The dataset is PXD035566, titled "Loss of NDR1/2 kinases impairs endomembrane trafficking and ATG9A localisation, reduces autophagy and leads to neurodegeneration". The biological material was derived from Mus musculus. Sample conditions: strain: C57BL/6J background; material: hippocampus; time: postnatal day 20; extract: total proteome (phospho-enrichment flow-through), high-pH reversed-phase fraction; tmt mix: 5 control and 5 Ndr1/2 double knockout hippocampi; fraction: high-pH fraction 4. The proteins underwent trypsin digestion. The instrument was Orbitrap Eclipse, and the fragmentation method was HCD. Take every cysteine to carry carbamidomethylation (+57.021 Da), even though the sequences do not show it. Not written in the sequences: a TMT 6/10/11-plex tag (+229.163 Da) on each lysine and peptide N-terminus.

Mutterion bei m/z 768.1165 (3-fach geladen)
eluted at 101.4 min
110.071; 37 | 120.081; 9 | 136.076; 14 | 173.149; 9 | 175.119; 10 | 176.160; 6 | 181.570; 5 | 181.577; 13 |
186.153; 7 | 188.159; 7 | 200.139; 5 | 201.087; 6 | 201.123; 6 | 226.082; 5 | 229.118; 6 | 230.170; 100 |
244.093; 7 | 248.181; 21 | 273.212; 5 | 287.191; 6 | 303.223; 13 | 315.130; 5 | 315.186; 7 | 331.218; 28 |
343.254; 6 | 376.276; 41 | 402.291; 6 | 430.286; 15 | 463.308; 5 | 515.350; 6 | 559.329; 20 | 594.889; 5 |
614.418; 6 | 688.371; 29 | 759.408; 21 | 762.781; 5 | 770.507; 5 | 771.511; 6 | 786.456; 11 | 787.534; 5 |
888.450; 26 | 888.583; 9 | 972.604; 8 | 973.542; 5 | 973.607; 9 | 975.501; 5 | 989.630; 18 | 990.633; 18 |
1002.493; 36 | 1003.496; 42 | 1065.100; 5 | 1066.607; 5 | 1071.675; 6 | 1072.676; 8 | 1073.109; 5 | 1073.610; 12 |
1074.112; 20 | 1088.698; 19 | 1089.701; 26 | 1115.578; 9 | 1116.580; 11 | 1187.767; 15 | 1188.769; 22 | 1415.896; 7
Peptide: TVEEAENIVVTTGVVRK, 0.99
Mods: only the fixed ones
Molecular formula: C95[13C]8H178N24[15N]2O32
Error: -1.4 ppm
Intensity explained: 66%
Cleavages seen: 13 of 16
Source protein: Gamma-synuclein (Sncg, Q9Z0F7)
Species: Mus musculus
Peak identities: tag ion (230.17), a1 (303.22), int(AEN) (315.13), b1 (331.22), y1 (376.28), a2 (402.29), b2 (430.29), y2-NH3 (515.35), b3 (559.33), y3-NH3 (614.42), b4 (688.37), b5 (759.41), y5-NH3 (770.51), y5 (787.53), b6 (888.45), y6 (888.58), y7-NH3 (972.60), y7-NH3 M+1 (973.61), y7 (989.63), y7 M+1 (990.63), b7 (1002.49), b7 M+1 (1003.50), y8-NH3 (1071.68), y8 (1088.70), y8 M+1 (1089.70), b8 (1115.58), b8 M+1 (1116.58), y9 (1187.77), y9 M+1 (1188.77)